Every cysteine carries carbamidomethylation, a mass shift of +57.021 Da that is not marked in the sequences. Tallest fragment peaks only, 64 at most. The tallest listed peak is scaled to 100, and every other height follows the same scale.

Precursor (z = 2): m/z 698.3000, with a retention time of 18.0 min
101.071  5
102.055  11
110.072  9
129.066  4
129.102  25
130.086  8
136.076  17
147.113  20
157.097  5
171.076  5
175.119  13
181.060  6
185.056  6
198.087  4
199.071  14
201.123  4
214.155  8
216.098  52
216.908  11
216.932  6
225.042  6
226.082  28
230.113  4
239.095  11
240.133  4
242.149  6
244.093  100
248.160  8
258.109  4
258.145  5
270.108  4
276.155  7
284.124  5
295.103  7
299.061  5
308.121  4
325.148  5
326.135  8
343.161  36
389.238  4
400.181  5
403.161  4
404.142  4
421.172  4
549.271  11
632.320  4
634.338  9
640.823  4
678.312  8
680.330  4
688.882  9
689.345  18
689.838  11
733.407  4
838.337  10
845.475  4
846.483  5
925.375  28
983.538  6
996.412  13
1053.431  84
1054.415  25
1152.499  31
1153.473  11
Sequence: NEVGASCECIEK (prob. 0.99)
Theoretical neutral mass: 1394.5806 Da; Cleavages seen: 10 of 11; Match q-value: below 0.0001; Neutral mass: 1394.585 Da
Peak labels: 147.113 y1 | 276.155 y2 | 389.238 y3 | 549.271 y4 | 678.312 y5 | 838.337 y6 | 925.375 y7 | 996.412 y8 | 1053.431 y9 | 1152.499 y10 | 244.093 b2 | 343.161 b3 | 400.181 b4 | 129.102 y1-H2O | 130.086 y1-NH3 | 258.145 y2-H2O | 226.082 b2-H2O | 325.148 b3-H2O | 326.135 b3-NH3 | 216.098 a2 | 101.071 int GA-CO | 129.066 int GA | 157.097 int VG | 403.161 int ECI | 102.055 imm E

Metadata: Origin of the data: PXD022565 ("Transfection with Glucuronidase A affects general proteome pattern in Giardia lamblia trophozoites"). Sample: Giardia duodenalis assemblage B. The study tests how stable transfection with a plasmid expressing a foreign gene (E. coli glucuronidase A, GusA, with a puromycin resistance marker) changes the whole proteome of Giardia lamblia WBC6 trophozoites. Untransfected and GusA-transfected trophozoites were compared by label-free shotgun proteomics with three biological replicates each and three repeat injections. Experimental condition: strain: WBC6; material: trophozoites; genotype: wild type (untransfected); medium: modified TYI-S-33. Proteins were proteolysed with trypsin. Acquisition details: instrument Q Exactive HF, fragmentation HCD.